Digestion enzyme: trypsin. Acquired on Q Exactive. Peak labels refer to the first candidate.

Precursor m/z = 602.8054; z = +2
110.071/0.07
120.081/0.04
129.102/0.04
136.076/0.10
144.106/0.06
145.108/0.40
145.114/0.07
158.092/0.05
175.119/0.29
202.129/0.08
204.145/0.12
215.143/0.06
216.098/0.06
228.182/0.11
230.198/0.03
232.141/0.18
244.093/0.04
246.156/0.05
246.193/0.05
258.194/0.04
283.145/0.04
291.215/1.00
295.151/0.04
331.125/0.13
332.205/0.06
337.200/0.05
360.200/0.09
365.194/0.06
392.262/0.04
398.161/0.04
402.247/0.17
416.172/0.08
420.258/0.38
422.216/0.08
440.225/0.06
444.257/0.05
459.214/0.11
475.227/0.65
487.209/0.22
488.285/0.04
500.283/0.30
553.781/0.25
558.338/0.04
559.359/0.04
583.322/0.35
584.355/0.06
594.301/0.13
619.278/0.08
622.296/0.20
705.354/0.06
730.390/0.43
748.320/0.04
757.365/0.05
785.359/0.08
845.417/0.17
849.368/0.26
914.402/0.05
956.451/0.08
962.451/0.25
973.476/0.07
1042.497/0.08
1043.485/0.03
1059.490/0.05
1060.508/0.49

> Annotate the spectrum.
291.215 y1 +K[+144.1021] | 420.258 y2 +E | 583.322 y3 +Y | 730.390 y4 +F | 845.417 y5 +D | 973.476 y6 +Q | 232.141 b1 +[+144.1021]-S | 360.200 b2 +Q | 475.227 b3 +D | 622.296 b4 +F | 785.359 b5 +Y | 914.402 b6 +E | 402.247 y2-H2O | 956.451 y6-NH3 | 204.145 a1 | 332.205 a2 | 757.365 a5 | 594.301 precursor-NH3++ | 216.098 int. QD-CO | 244.093 int. QD | 120.081 imm. F | 136.076 imm. Y | 145.108 whole tag

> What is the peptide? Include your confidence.
[+144.1021]-SQDFYEK[+144.1021]
Probability correct: 99%
Not ruled out: none found

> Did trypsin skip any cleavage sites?
There are none.